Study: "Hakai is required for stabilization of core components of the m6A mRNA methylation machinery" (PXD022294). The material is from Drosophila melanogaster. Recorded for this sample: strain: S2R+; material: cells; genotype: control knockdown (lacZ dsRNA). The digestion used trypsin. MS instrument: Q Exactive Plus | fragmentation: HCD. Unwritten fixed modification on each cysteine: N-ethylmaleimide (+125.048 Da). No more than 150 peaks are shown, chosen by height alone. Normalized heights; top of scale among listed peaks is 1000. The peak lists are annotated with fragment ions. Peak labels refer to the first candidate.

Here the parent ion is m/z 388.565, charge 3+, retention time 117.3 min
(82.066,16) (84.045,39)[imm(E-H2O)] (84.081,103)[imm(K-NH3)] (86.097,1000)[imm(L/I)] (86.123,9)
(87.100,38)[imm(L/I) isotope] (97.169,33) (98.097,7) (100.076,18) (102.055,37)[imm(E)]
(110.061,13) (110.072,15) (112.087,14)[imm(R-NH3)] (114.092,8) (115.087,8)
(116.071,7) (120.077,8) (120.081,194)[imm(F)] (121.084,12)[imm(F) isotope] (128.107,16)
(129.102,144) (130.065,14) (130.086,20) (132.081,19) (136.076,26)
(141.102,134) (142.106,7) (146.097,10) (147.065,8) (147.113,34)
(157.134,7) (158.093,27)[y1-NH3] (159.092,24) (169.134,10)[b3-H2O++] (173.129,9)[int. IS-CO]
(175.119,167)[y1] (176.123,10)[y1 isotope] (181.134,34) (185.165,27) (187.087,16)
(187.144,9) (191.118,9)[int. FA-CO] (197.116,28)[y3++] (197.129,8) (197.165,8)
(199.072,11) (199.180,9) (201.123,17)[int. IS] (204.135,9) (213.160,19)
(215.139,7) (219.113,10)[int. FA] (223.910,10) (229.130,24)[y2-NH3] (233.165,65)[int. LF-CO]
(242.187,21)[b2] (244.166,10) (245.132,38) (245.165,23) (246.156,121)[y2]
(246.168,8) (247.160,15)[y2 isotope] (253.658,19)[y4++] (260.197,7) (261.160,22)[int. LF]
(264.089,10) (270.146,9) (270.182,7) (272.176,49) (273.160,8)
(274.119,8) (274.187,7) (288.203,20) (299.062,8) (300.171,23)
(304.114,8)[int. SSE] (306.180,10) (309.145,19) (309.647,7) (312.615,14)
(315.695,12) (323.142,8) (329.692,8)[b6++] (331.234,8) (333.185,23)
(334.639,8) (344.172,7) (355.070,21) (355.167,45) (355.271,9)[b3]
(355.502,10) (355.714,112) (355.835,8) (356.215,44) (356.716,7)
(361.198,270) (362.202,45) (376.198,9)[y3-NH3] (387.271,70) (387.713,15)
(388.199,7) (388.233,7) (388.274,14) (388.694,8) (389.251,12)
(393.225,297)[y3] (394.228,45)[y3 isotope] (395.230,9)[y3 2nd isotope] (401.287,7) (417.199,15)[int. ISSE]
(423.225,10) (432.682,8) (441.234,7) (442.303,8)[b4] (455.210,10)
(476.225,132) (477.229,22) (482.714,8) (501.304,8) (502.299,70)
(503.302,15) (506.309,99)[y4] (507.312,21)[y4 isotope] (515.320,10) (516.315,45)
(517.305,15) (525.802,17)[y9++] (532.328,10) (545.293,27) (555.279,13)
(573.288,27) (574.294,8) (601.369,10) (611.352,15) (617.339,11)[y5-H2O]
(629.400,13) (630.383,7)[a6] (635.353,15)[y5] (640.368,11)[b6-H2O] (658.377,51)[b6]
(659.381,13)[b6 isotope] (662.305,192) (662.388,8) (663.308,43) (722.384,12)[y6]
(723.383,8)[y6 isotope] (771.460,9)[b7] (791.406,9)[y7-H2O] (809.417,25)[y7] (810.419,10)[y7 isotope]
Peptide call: IKISSELFAR
Assignment confidence: confident
Formula: C53H90N14O15
Calculated mass: 1162.6710 Da
Share of listed intensity explained: 52%
Bonds covered: 9 of 9
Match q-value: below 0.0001
Neutral mass: 1162.673 Da